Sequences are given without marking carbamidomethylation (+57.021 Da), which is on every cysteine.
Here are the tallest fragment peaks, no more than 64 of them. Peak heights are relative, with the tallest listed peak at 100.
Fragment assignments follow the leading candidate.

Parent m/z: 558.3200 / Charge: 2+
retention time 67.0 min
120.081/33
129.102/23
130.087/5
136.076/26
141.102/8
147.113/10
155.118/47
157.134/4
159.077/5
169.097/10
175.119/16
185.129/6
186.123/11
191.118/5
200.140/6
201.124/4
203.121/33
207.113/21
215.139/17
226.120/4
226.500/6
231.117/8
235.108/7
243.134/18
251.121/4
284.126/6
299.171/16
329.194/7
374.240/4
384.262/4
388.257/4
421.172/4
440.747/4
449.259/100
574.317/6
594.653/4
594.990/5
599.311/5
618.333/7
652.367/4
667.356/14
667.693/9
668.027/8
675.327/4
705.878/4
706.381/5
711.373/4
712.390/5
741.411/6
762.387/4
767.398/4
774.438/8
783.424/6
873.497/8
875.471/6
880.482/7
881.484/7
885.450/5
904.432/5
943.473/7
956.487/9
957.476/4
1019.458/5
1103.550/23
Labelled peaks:
y1 147.113
y3 388.257
y5 574.317
y7 774.438
y8 873.497
b2 243.134
y1-H2O 129.102
y1-NH3 130.087
a2 215.139
Interpretation: IEVSLADLQK
Assignment confidence: more likely than not, 75%
Other contenders: another sequence or form, less likely, 25%
Precursor neutral mass: 1114.625 Da

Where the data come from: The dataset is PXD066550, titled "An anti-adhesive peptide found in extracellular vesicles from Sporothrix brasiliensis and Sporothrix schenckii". The sample analysed here came from Sporothrix sp. Digest: trypsin. Recorded with HCD fragmentation (instrument: Orbitrap Exploris 480).